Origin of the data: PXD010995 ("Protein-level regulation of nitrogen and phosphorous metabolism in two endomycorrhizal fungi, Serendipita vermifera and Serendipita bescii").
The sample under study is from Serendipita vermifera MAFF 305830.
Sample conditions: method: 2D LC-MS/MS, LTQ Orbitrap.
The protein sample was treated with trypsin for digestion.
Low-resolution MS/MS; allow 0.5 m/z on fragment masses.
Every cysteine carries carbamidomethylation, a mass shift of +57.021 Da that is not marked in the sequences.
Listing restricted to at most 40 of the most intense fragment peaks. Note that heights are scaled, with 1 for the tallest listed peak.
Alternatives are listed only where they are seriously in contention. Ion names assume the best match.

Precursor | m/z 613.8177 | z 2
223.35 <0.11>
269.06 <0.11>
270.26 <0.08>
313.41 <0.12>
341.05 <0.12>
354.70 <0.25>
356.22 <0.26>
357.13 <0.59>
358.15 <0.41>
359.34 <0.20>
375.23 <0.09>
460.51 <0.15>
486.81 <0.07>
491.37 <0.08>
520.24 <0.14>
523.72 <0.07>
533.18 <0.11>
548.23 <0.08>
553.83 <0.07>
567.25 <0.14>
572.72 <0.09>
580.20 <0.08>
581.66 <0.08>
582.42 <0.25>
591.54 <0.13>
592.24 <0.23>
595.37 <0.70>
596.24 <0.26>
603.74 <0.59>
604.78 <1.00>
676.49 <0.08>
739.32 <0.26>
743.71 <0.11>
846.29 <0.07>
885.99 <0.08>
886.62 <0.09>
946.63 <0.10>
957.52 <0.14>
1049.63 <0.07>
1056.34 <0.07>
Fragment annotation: y7 (739.32) | y8 (886.62) | y9 (957.52) | y10 (1056.34) | b4 (341.05) | b7 (676.49) | y5-H2O (533.18) | b9-H2O (846.29) | precursor-H2O++ (604.78)
Best match: GIVAFTSTSTDK
Certainty: highly likely
Mods: none; Molecular formula: C53H87N13O20; Share of listed intensity explained: 25%; Cleavages seen: 5 of 11; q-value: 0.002